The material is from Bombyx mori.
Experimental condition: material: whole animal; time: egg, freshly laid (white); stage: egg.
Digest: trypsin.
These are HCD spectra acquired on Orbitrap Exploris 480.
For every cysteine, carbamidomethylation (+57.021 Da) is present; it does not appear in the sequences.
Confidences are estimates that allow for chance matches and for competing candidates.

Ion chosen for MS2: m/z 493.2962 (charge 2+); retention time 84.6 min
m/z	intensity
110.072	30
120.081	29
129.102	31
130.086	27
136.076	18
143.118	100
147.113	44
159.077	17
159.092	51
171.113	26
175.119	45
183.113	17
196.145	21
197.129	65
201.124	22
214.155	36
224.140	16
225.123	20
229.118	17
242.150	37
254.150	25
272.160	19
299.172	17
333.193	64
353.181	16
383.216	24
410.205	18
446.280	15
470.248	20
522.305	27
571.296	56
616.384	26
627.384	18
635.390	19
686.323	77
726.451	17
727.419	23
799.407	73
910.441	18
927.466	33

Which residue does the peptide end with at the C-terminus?
K (lysine).

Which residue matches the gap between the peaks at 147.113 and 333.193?
A residue mass of 186.079, that of tryptophan (W), matches the observed gap of 186.080.

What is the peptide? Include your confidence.
1. QLQGLIWK, very high, 99%

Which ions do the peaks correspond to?
129.102 y1-H2O, 130.086 y1-NH3, 147.113 y1, 159.092 immonium W, 214.155 a2, 224.140 b2-H2O, 225.123 b2-NH3, 242.150 b2, 299.172 internal LQG, 333.193 y2, 353.181 b3-NH3, 410.205 b4-NH3, 446.280 y3, 522.305 b5-H2O, 616.384 y5, 635.390 b6-H2O, 727.419 y6-NH3

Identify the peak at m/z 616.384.
At m/z 616.384: y5, corresponding to the last 5 residues (GLIWK), charge 1+.